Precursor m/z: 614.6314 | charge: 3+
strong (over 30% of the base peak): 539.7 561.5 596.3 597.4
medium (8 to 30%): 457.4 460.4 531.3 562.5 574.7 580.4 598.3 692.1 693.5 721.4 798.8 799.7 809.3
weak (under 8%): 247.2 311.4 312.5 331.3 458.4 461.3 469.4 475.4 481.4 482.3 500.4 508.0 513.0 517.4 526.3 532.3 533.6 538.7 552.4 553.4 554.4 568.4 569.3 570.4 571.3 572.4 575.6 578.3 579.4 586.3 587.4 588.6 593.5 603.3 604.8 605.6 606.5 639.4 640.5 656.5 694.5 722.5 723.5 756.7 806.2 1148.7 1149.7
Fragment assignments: 331.3 [y(3)] | 460.4 [y(4)] | 531.3 [y(5)] | 469.4 [y(8)²⁺] | 513.0 [y(9)²⁺] | 561.5 [y(10)²⁺] | 693.5 [y(12)²⁺] | 798.8 [y(14)²⁺] | 247.2 [b(2)] | 457.4 [b(4)] | 721.4 [b(6)] | 517.4 [b(9)²⁺] | 1148.7 [b(10)] | 574.7 [b(10)²⁺] | 656.5 [b(11)²⁺] | 692.1 [b(12)²⁺] | 580.4 [a(5)] | 458.4 [b(4)+i] | 461.3 [y(4)+i] | 532.3 [y(5)+i] | 722.5 [b(6)+i] | 1149.7 [b(10)+i]
Peptide candidates:
1. VM[Oxidation]PIC[Trioxidation]LPSKDYAEVGR (0.85)
Modifications: oxidation on M2 and trioxidation on C5 | Calculated monoisotopic mass: 1840.8699 Da | Intensity explained: 46% | Bond coverage: 10 of 15 | Taxon: Homo sapiens | Order not fixed by the main ion series: V1-M2, P3-I4, C5-L6, V14-R16

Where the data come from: The sample originates from Homo sapiens. Conditions of this sample: material: carotid atherosclerotic plaque tissue; clinical group: carotid atherosclerosis; method: SDS-PAGE in-gel tryptic digest, label-free LC-MS/MS; fraction: gel band 13. Protease used: trypsin. Ion dissociation was performed by CID. Fragment masses are of low resolution, good to about 0.5 m/z.